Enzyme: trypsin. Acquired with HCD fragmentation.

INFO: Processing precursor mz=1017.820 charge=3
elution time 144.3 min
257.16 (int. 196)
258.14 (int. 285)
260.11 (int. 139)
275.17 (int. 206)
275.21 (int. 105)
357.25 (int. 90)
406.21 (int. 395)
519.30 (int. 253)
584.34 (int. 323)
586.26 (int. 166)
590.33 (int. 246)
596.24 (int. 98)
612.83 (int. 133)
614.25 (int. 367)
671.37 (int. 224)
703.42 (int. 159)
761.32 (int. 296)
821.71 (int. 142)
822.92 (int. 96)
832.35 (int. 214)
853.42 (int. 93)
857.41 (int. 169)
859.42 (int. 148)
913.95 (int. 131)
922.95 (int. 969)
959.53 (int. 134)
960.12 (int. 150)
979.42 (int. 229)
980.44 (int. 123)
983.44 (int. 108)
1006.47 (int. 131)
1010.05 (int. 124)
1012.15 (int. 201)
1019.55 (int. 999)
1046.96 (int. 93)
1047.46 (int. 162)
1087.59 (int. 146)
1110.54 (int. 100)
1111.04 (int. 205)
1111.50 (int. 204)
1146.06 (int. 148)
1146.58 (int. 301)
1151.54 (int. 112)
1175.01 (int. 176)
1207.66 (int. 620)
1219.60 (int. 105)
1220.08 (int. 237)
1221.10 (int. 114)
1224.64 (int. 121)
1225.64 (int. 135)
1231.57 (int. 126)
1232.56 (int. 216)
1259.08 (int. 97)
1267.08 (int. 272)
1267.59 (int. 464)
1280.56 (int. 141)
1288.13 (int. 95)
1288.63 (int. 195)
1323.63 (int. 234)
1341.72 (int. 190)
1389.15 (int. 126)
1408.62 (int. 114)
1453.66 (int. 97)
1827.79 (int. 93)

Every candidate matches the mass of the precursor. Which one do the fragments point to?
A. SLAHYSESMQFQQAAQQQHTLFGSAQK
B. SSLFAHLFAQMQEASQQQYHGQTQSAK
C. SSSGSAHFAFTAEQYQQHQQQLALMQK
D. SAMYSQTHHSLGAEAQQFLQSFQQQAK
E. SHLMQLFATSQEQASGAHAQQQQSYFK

Best fit: C

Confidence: near certain, 99%
Ions assigned: 257.16 [y(2)-H2O], 258.14 [y(2)-NH3], 275.17 [y(2)], 406.21 [y(3)], 519.30 [y(4)], 586.26 [a(7)], 590.33 [y(5)], 596.24 [b(7)-H2O], 612.83 [y(10)++], 614.25 [b(7)], 703.42 [y(6)], 761.32 [b(8)], 832.35 [b(9)], 959.53 [y(8)], 979.42 [b(10)], 1012.15 [p-NH3+++], 1046.96 [b(19)++], 1047.46 [b(19)++ 13C], 1087.59 [y(9)], 1110.54 [y(18)++], 1111.04 [y(18)++ 13C], 1146.06 [y(19)++], 1175.01 [b(21)++], 1219.60 [y(20)++], 1224.64 [y(10)], 1225.64 [y(10) 13C], 1231.57 [b(22)++], 1267.08 [b(23)++], 1267.59 [b(23)++ 13C], 1280.56 [b(13)], 1288.13 [y(21)++], 1288.63 [y(21)++ 13C], 1323.63 [b(24)++], 1389.15 [b(25)++], 1408.62 [b(14)], 1827.79 [b(17)]